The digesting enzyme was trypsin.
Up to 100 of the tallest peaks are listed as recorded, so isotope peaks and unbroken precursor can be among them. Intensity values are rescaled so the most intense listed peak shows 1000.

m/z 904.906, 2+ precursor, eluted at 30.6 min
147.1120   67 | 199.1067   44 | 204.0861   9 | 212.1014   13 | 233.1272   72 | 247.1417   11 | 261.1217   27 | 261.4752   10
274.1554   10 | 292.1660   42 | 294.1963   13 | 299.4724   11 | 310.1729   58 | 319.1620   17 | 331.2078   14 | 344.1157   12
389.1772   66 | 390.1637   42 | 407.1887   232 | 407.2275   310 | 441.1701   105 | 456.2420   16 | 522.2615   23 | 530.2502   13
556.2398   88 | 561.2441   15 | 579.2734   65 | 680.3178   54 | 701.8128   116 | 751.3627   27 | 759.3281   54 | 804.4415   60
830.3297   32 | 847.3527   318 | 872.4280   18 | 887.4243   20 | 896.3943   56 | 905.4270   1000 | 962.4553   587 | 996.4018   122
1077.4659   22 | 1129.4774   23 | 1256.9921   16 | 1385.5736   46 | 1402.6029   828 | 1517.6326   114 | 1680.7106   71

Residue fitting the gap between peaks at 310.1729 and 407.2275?
The interval measures 97.0546 and matches proline (P), residue mass 97.0528.

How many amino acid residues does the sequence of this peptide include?
Residues: 16.

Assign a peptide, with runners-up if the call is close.
KYDPNNDPNATGDPYK (confidence 99%)

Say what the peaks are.
y1 at 147.1120, y2 at 310.1729, y3 at 407.2275, y4 at 522.2615, y5 at 579.2734, y6 at 680.3178, y7 at 751.3627, y9 at 962.4553, y10 at 1077.4659, y13++ at 701.8128, y14 at 1517.6326, y14++ at 759.3281, y15 at 1680.7106, b2 at 292.1660, b3 at 407.1887, b7 at 847.3527, b10 at 1129.4774, b13 at 1402.6029, y10-H2O++ at 530.2502, b2-H2O at 274.1554, b3-H2O at 389.1772, b3-NH3 at 390.1637, b7-NH3 at 830.3297, b10-H2O++ at 556.2398, b13-NH3 at 1385.5736, precursor-NH3++ at 896.3943, int. PN at 212.1014, int. PY-CO at 233.1272, int. PY at 261.1217, int. NND at 344.1157, int. DPNN at 441.1701